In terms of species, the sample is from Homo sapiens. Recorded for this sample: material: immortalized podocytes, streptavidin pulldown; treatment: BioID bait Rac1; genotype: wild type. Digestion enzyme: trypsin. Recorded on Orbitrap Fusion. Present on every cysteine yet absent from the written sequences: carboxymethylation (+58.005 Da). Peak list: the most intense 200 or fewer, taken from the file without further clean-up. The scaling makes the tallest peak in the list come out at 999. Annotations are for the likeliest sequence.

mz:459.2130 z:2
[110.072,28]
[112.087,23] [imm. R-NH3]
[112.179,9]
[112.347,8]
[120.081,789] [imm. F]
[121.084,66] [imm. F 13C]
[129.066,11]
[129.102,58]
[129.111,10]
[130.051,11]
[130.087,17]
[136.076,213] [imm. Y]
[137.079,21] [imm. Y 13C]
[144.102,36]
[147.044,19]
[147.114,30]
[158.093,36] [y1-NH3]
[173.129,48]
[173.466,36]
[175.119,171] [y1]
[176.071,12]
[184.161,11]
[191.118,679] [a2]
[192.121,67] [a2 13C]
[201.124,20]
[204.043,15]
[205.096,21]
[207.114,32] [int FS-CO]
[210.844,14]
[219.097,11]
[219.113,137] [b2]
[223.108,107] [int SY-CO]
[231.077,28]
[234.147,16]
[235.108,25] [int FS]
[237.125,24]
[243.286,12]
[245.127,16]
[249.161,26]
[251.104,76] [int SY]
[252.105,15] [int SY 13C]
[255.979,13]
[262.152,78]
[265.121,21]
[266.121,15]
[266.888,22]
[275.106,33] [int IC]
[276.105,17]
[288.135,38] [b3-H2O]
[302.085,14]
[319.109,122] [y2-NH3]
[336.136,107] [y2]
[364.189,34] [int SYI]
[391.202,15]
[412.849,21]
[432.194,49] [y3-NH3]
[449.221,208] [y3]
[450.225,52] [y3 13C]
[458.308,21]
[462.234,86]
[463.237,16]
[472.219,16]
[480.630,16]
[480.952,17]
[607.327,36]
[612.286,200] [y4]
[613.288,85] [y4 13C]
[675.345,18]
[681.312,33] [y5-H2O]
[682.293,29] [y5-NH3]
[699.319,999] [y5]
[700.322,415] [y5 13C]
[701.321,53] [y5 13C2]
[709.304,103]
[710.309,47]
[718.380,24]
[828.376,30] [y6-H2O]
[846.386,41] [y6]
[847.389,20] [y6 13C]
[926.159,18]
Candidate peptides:
  AFSYICR: 99%
PTMs: only the fixed ones | Elemental formula: C41H60N10O12S | Precursor mass error: +0.2 ppm | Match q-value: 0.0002 | Neutral mass: 916.411 Da | Order not shown by the fragments: none